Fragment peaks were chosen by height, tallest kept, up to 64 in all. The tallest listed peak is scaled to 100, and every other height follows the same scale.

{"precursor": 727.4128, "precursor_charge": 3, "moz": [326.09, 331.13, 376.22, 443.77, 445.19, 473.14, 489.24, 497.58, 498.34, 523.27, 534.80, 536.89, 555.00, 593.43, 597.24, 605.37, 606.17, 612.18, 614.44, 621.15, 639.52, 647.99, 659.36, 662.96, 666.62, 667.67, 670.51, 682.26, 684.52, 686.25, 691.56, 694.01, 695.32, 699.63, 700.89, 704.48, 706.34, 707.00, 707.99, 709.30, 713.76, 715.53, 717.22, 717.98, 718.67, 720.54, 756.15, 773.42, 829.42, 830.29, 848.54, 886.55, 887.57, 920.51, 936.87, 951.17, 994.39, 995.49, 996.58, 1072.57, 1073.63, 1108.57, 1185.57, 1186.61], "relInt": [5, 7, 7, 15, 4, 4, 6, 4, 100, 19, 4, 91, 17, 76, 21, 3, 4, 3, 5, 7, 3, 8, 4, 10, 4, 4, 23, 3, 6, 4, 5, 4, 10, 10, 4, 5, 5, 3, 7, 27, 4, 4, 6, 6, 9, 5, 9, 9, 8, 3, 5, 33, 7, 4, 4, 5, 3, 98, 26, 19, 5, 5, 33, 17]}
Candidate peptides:
#1 (+229.16)-DLFPALWIPDLFM(+15.99)K(+229.16) - 99%
Mods: a TMT 6/10/11-plex tag on the N-terminus, oxidation on M13 and a TMT 6/10/11-plex tag on K14
Formula: C101[13C]8H164N18[15N]2O24S
Calculated monoisotopic mass: 2179.2157 Da
Stretches of unproven order: D1-F3, P4-A5, P9-D10
Fragment annotation: 376.22 = y1+, 523.27 = y2+, 670.51 = y3+, 995.49 = y6+, 498.34 = y6++, 1108.57 = y7+, 555.00 = y7++, 647.99 = y8++, 704.48 = y9++, 605.37 = b3+, 773.42 = b5+, 886.55 = b6+, 443.77 = b6++, 1072.57 = b7+, 536.89 = b7++, 1185.57 = b8+, 593.43 = b8++, 699.63 = b10++, 756.15 = b11++, 829.42 = b12++, 695.32 = y9-H2O++, 887.57 = b6+ isotope, 996.58 = y6+ isotope, 1073.63 = b7+ isotope, 1186.61 = b8+ isotope

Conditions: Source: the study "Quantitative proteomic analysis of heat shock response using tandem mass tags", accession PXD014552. The sample analysed here came from Saccharomyces cerevisiae. Conditions of this sample: run type: fraction series; method: TMT 2-plex, multinotch SPS-MS3, Orbitrap Fusion; fraction: super-fraction 8. Fragments were measured at unit resolution, so match them within 0.5 m/z.